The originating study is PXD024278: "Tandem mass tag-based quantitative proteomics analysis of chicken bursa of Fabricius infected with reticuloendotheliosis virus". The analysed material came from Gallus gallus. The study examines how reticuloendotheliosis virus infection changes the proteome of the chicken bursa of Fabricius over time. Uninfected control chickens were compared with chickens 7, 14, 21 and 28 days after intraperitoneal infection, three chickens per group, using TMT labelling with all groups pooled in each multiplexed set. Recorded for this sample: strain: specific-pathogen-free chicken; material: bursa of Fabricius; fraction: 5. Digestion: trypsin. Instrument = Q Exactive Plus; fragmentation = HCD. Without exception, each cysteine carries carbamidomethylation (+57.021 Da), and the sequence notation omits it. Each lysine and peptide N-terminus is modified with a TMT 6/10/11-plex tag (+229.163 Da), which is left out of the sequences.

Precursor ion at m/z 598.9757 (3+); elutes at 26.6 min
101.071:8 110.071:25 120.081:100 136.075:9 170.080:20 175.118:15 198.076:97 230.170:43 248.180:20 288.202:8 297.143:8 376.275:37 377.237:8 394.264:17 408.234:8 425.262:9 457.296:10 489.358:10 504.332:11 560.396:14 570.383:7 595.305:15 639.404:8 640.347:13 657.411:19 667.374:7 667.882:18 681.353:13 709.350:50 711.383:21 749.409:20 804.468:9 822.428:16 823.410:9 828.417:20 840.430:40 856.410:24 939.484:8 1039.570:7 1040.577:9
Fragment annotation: 175.118 -> y1 +R, 288.202 -> y2 +I, 425.262 -> y3 +H, 640.347 -> y5 +SQ, 711.383 -> y6 +A, 840.430 -> y7 +E, 939.484 -> y8 +V, 377.237 -> b1 +F, 595.305 -> b2 +W[Dioxidation], 709.350 -> b3 +N, 856.410 -> b4 +F, 408.234 -> y3-NH3, 822.428 -> y7-H2O, 823.410 -> y7-NH3, 681.353 -> a3, 828.417 -> a4, 101.071 -> imm Q, 110.071 -> imm H, 120.081 -> imm F, 230.170 -> intact tag
Ranking:
1. FW[Dioxidation]NFVEASQHIR (confidence 90%)
Theoretical neutral mass: 1793.9052 Da
Precursor mass error: +0.0 ppm
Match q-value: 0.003
Observed mass: 1793.905 Da
Order taken from the database: S8-Q9